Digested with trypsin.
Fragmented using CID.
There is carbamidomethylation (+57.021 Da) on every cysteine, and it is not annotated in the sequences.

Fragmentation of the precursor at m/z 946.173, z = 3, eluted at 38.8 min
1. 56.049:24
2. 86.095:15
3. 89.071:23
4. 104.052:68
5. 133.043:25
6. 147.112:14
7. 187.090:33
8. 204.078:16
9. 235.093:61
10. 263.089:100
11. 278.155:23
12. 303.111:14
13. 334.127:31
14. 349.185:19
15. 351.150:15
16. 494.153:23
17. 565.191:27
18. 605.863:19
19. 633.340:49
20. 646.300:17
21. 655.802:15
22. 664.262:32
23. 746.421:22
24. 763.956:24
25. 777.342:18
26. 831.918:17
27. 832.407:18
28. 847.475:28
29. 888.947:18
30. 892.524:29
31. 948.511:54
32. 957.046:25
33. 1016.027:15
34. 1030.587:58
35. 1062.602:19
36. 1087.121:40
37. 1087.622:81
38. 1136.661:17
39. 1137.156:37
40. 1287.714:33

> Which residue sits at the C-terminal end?
K, that is, lysine.

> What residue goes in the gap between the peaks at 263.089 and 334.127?
The step is 71.038; alanine (A) has residue mass 71.037 and matches it.

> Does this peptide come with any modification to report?
The answer is no.

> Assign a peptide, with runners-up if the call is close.
1. MMACAVIFETRPALALITTIANVAMK (prob. 0.99)

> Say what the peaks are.
* 147.112 = y1
* 278.155 = y2
* 349.185 = y3
* 633.340 = y6
* 746.421 = y7
* 847.475 = y8
* 948.511 = y9
* 763.956 = y15^2
* 892.524 = y17^2
* 957.046 = y18^2
* 1030.587 = y19^2
* 1087.121 = y20^2
* 1136.661 = y21^2
* 1287.714 = y24^2
* 263.089 = b2
* 334.127 = b3
* 494.153 = b4
* 565.191 = b5
* 664.262 = b6
* 777.342 = b7
* 655.802 = b11^2
* 831.918 = b15^2
* 235.093 = a2
* 303.111 = internal ACA
* 86.095 = L/I immonium
* 104.052 = M immonium
* 133.043 = C(cam) immonium
* 1087.622 = y20^2 isotope
* 1137.156 = y21^2 isotope

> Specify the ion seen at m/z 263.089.
m/z 263.089 is labelled b2, which refers to the first 2 residues (MM), charge 1+.

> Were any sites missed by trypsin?
There are none.